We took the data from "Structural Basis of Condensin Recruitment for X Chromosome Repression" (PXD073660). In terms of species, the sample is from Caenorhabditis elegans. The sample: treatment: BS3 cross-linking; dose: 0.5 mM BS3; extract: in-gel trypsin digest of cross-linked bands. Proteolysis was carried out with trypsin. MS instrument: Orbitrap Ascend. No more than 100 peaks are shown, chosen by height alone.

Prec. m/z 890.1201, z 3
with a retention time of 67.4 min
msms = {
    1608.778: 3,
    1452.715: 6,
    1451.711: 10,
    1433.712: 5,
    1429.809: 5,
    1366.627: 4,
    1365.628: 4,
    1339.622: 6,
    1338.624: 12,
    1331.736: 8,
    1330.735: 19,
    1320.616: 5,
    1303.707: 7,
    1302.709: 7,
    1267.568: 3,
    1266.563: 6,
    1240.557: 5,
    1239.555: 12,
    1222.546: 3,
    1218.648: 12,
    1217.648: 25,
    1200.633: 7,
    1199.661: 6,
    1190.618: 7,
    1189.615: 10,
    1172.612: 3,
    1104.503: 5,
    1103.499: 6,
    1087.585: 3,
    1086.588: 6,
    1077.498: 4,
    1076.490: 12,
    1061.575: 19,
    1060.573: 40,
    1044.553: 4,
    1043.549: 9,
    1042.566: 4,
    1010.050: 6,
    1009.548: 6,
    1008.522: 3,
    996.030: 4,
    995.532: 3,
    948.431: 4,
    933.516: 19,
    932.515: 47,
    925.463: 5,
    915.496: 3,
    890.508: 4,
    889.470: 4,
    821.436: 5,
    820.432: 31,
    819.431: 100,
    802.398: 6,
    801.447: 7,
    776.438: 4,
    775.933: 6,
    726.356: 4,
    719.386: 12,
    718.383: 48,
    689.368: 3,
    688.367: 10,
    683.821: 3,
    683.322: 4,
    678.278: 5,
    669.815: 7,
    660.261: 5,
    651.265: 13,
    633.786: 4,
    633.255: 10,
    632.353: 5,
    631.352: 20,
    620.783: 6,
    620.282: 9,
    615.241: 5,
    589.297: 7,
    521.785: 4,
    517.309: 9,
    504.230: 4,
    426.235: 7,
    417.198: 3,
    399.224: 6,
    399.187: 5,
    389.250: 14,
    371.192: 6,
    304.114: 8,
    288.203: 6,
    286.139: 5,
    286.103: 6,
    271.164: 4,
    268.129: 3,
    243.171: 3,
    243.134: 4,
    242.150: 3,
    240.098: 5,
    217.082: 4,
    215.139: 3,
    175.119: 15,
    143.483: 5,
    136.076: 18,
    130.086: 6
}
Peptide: [Dimethyl]-TDSLSM[Oxidation]PSIQYVLEQLTSNQTLR, 90%
Mods: dimethylation on the N-terminus and oxidation on M6
Molecular formula: C114H190N30O41S
Precursor mass error: -1.5 ppm
Explained intensity: 58%
Cleavages seen: 13 of 22
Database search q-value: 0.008
Taxon: Caenorhabditis elegans
Observed mass: 2667.338 Da
Fragment matches: {"130.086": "b1", "136.076": "imm Y", "175.119": "y1", "215.139": "internal LT", "242.150": "internal IQ", "243.134": "internal LE", "288.203": "y2", "371.192": "internal LEQ", "389.250": "y3", "426.235": "internal PSIQ", "517.309": "y4", "521.785": "y9-H2O^2", "589.297": "internal PSIQY", "631.352": "y5", "632.353": "y5 isotope", "688.367": "internal PSIQYV", "689.368": "internal PSIQYV isotope", "718.383": "y6", "719.386": "y6 isotope", "802.398": "y7-NH3", "819.431": "y7", "820.432": "y7 isotope", "821.436": "y7 2nd isotope", "915.496": "y8-NH3", "932.515": "y8", "933.516": "y8 isotope", "995.532": "y17^2", "996.030": "y17^2 isotope", "1042.566": "y9-H2O", "1043.549": "y9-NH3", "1044.553": "y9-NH3 isotope", "1060.573": "y9", "1061.575": "y9 isotope", "1189.615": "y10", "1190.618": "y10 isotope", "1302.709": "y11", "1303.707": "y11 isotope", "1608.778": "b14"}